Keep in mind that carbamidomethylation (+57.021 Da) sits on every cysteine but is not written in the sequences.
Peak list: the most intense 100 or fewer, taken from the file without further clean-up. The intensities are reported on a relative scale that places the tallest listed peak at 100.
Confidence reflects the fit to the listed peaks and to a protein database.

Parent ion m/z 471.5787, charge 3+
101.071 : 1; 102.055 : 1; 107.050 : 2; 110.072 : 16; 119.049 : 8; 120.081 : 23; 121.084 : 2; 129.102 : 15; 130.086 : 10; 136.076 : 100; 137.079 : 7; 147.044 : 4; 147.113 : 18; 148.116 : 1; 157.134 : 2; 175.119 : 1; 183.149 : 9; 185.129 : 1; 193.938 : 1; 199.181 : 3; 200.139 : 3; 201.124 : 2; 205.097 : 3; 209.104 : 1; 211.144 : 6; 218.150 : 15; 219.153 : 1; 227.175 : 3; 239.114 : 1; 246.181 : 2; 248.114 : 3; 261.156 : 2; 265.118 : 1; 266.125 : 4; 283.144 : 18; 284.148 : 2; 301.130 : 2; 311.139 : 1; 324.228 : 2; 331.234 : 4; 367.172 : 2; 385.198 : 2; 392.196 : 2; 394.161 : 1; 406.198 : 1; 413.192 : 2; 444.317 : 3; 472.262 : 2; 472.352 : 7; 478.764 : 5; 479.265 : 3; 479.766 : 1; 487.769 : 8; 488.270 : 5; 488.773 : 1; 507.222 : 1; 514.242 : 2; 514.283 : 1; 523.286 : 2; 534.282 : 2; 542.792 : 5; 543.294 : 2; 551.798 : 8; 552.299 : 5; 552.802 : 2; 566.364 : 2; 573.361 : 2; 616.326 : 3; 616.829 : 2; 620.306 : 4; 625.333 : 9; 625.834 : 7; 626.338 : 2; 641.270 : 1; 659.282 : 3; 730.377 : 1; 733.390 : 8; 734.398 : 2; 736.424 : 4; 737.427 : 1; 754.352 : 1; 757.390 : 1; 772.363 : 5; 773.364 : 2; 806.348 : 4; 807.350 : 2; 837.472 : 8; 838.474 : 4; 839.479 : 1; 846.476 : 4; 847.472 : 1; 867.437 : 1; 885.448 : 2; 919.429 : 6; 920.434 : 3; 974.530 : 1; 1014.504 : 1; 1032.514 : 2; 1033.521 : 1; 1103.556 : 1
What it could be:
1. YFGAHTYELLAK: firm
Mods: none | Monoisotopic mass: 1411.7136 Da | Taxon: Homo sapiens | Neutral mass: 1411.714 Da | Order not shown by the fragments: none
Fragment assignments: 102.055 imm(E), 110.072 imm(H), 120.081 imm(F), 121.084 imm(F) isotope, 129.102 y1-H2O, 130.086 y1-NH3, 136.076 imm(Y), 137.079 imm(Y) isotope, 147.113 y1, 148.116 y1 isotope, 157.134 internal LA-CO, 185.129 internal LA, 199.181 internal LL-CO, 200.139 y2-H2O, 201.124 y2-NH3, 205.097 internal FG, 209.104 internal AH, 218.150 y2, 219.153 y2 isotope, 227.175 internal LL, 239.114 internal HT, 265.118 internal TY, 266.125 internal GAH, 283.144 a2, 284.148 a2 isotope, 311.139 b2, 331.234 y3, 367.172 internal GAHT, 394.161 internal TYE, 406.198 internal YEL, 413.192 internal FGAH, 444.317 y4, 478.764 y8-H2O++, 479.265 y8-H2O++ isotope, 479.766 y8-H2O++ 2nd isotope, 487.769 y8++, 488.270 y8++ isotope, 488.773 y8++ 2nd isotope, 514.283 y9-H2O++, 523.286 y9++, 542.792 y10-H2O++, 543.294 y10-H2O++ isotope, 551.798 y10++, 552.299 y10++ isotope, 552.802 y10++ 2nd isotope, 573.361 y5, 616.326 y11-H2O++, 616.829 y11-H2O++ isotope, 625.333 y11++, 625.834 y11++ isotope, 626.338 y11++ 2nd isotope, 736.424 y6, 737.427 y6 isotope, 837.472 y7, 838.474 y7 isotope, 839.479 y7 2nd isotope, 974.530 y8

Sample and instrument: organism=Homo sapiens. Recorded for this sample: material: saliva; clinical group: healthy; fraction: 8. The data were collected using HCD fragmentation.